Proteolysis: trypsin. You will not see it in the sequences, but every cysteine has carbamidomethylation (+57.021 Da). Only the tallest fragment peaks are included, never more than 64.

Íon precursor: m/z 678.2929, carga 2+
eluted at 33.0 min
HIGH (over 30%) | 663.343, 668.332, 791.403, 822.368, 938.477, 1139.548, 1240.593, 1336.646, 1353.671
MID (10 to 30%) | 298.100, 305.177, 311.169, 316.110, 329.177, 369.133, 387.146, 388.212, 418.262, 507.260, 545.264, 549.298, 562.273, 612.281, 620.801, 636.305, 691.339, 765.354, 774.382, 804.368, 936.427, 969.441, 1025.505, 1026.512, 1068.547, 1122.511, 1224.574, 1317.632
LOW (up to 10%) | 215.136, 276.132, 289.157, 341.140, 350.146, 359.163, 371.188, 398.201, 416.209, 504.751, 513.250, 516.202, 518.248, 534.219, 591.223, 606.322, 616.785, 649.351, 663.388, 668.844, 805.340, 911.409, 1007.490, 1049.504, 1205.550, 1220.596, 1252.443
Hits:
1. EADAFGEEFANR (99%)
Theoretical neutral mass: 1354.5790 Da | Bond coverage: 7 of 11 | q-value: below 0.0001 | Measured neutral mass: 1354.571 Da | Stretches of unproven order: E1-D3, F9-A10, N11-R12
Fragment matches: 289.157 -> y2 | 298.100 -> b3-H2O | 316.110 -> b3 | 369.133 -> b4-H2O | 387.146 -> b4 | 507.260 -> y4 | 516.202 -> b5-H2O | 534.219 -> b5 | 636.305 -> y5 | 765.354 -> y6 | 804.368 -> y7-H2O | 805.340 -> y7-NH3 | 822.368 -> y7 | 969.441 -> y8